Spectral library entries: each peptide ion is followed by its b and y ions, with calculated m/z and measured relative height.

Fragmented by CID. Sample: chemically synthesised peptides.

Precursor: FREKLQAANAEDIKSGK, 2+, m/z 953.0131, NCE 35
291.17	90 y3
304.18	20 b2
419.26	70 y4
433.22	20 b3
529.79	10 b9²⁺
532.35	330 y5
561.31	80 b4
629.83	10 b11²⁺
647.37	130 y6
674.40	50 b5
687.34	320 b12²⁺
743.89	160 b13²⁺
776.41	40 y7
802.46	150 b6
807.93	360 b14²⁺
847.45	70 y8
851.45	290 b15²⁺
873.49	140 b7
879.96	390 b16²⁺
944.53	450 b8
961.49	40 y9
1032.53	70 y10
1058.57	120 b9
1103.57	90 y11
1129.61	90 b10
1231.63	40 y12
1258.65	240 b11
1344.71	50 y13
1373.68	999 b12
1472.81	20 y14
1486.76	300 b13
1601.85	30 y15
1614.86	170 b14

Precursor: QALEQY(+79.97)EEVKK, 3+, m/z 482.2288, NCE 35
147.11	40 y1
200.10	30 b2
252.16	30 y4²⁺
275.21	60 y2
313.19	30 b3
316.68	50 y5²⁺
374.28	70 y3
438.20	719 y6²⁺
442.23	90 b4
502.23	829 y7²⁺
503.32	80 y4
566.75	999 y8²⁺
570.29	20 b5
623.29	460 y9²⁺
632.36	40 y5
649.79	120 b10²⁺
658.81	80 y10²⁺
875.39	40 y6

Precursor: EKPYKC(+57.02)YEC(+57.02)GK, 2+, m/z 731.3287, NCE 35
364.16	110 y3
472.70	20 y7²⁺
493.21	30 y4
518.26	30 b4
554.23	10 y8²⁺
602.76	999 y9²⁺
646.36	30 b5
656.27	60 y5
658.28	60 b10²⁺
666.81	370 y10²⁺
816.30	200 y6
944.40	120 y7
969.45	20 b7
1098.49	60 b8
1107.46	40 y8
1204.51	569 y9
1258.52	10 b9
1315.54	20 b10

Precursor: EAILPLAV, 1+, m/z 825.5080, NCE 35
314.17	20 b3
399.26	999 y4
427.26	50 b4
512.34	160 y5
524.31	50 b5
625.43	40 y6
637.39	160 b6
708.43	809 b7

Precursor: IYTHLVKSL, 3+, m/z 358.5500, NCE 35
219.13	10 y2
277.15	60 b2
280.19	40 y5²⁺
347.23	10 y3
348.72	50 y6²⁺
399.25	589 y7²⁺
446.30	30 y4
471.77	80 b8²⁺
480.78	999 y8²⁺
515.26	20 b4
559.38	30 y5

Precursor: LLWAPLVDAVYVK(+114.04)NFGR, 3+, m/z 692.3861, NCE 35
227.18	100 b2
368.20	30 y5²⁺
413.25	70 b3
484.29	180 b4
493.25	20 y4
499.26	20 y7²⁺
735.39	20 y5
796.43	999 y13²⁺
831.95	260 y14²⁺
834.46	20 y6
924.99	919 y15²⁺
981.53	20 y16²⁺
997.52	20 y7

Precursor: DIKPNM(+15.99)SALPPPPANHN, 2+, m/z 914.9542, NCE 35
552.25	20 y5
631.30	20 y12²⁺
649.31	90 y6
715.34	20 b6
723.38	10 b14²⁺
736.85	120 y14²⁺
746.36	100 y7
780.40	10 b15²⁺
800.90	180 y15²⁺
802.38	20 b7
843.41	999 y8
848.93	350 b16²⁺
857.44	460 y16²⁺
873.41	50 b8
956.49	60 y9
986.50	410 b9
1027.53	20 y10
1083.55	50 b10
1114.56	30 y11
1180.60	30 b11
1277.66	20 b12
1445.75	20 b14
1472.70	150 y14
1559.79	30 b15

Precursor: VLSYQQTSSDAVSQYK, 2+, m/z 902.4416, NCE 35
300.19	30 b3
310.18	170 y2
438.23	90 y3
463.26	20 b4
492.74	20 y9²⁺
525.27	999 y4
543.26	10 y10²⁺
591.31	130 b5
607.29	20 y11²⁺
624.34	190 y5
671.32	100 y12²⁺
695.37	270 y6
719.37	200 b6
752.85	230 y13²⁺
796.37	490 y14²⁺
810.40	200 y7
820.42	190 b7
852.91	80 y15²⁺
897.43	40 y8
984.46	529 y9
994.48	50 b9
1085.51	609 y10
1109.51	130 b10
1180.55	90 b11
1213.57	400 y11
1279.62	500 b12
1341.63	180 y12
1366.65	60 b13
1494.71	100 b14
1504.69	40 y13
1591.72	70 y14
1657.77	50 b15